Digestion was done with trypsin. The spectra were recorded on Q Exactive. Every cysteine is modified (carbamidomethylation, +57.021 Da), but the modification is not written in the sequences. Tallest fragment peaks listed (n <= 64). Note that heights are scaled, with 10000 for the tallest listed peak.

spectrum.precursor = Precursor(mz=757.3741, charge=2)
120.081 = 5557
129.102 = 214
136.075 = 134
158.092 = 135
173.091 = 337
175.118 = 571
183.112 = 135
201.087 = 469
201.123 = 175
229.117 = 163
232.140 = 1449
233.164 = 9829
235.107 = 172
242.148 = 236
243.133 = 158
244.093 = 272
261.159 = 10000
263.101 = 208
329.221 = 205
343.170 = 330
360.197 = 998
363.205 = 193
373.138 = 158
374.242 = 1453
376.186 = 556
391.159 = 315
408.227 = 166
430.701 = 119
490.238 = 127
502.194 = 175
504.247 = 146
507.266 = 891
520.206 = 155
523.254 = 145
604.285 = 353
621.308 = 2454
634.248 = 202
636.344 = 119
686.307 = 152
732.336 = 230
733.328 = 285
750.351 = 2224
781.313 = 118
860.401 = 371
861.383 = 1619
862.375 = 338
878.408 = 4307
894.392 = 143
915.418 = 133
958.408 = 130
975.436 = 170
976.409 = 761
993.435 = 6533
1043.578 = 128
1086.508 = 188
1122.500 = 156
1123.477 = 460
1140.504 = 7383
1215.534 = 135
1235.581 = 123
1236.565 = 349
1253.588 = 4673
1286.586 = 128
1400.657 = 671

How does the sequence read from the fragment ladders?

Precursor (2+) at m/z 757.3741: neutral mass 1512.734 Da.

y ladder, read from the C-terminal end, beginning with water plus a proton (19.018):
y1 175.118: +156.100 = R
y2 232.140: +57.022 = G
y3 360.197: +128.057 = Q
y4 507.266: +147.069 = F
y5 621.308: +114.042 = N
y6 750.351: +129.043 = E
y7 878.408: +128.057 = Q
y8 993.435: +115.027 = D
y9 1140.504: +147.069 = F
y10 1253.588: +113.084 = L/I
y11 1400.657: +147.069 = F
Beyond the last y ion, up to the whole peptide (MH+): 113.08 = L/I

b ions in order from the N-terminus, measured from a proton (1.007):
b2 261.159: +260.152 = a gap that may be F + L/I (this step gives no order)
b3 374.242: +113.083 = L/I
b5 636.344: +262.102 = a gap that may be D + F (this step gives no order)

The peptide assignment is IFLFDQENFQGR, for which the calculated mass is 1512.736 Da. Caveat: nothing in these steps tells L from I.

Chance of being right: 99%
Peak identities:
120.081  immonium F
158.092  y1-NH3
175.118  y1
232.140  y2
233.164  a2
235.107  internal FD-CO
244.093  internal DQ
261.159  b2
263.101  internal FD
343.170  y3-NH3
360.197  y3
374.242  b3
376.186  internal LFD
391.159  internal FDQ
408.227  internal FLF
430.701  y7-H2O^2
490.238  y4-NH3
504.247  internal LFDQ
507.266  y4
520.206  internal FDQE
523.254  internal FLFD
604.285  y5-NH3
621.308  y5
636.344  b5
732.336  y6-H2O
733.328  y6-NH3
750.351  y6
860.401  y7-H2O
861.383  y7-NH3
878.408  y7
976.409  y8-NH3
993.435  y8
1122.500  y9-H2O
1123.477  y9-NH3
1140.504  y9
1235.581  y10-H2O
1236.565  y10-NH3
1253.588  y10
1400.657  y11